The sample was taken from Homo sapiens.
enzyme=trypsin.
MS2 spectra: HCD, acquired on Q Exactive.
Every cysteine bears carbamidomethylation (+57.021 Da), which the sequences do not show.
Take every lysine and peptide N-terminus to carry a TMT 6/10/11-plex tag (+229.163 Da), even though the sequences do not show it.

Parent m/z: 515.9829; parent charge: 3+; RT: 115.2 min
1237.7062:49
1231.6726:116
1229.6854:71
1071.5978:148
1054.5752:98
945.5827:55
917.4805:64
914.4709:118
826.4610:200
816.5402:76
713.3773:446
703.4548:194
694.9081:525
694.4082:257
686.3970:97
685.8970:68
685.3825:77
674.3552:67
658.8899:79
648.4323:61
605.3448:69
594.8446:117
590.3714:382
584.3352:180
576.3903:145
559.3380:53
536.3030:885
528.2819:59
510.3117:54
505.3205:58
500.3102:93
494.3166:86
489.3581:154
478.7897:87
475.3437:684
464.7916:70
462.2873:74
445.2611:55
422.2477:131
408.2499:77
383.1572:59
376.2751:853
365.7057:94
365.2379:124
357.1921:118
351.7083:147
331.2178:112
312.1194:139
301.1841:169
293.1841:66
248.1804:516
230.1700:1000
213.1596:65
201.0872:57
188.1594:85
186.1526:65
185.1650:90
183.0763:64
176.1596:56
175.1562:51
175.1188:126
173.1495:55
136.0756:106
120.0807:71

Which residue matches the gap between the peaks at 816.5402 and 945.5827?
Between the peaks lies a gap of 129.0425, matching glutamate (E), for which the residue mass is 129.0426.

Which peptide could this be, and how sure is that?
TNRELLDVK
Assignment confidence: 99%
Other candidates: nothing close

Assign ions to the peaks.
230.1700	cleaved tag
301.1841	b3^2+
331.2178	b1
357.1921	b4-NH3^2+
365.7057	b4^2+
376.2751	y1
422.2477	b5^2+
445.2611	b2
475.3437	y2
478.7897	b6^2+
510.3117	precursor-NH3^3+
536.3030	b7^2+
584.3352	b3-NH3
590.3714	y3
703.4548	y4
713.3773	b4-NH3
816.5402	y5
826.4610	b5-NH3
945.5827	y6
1054.5752	b7-NH3
1071.5978	b7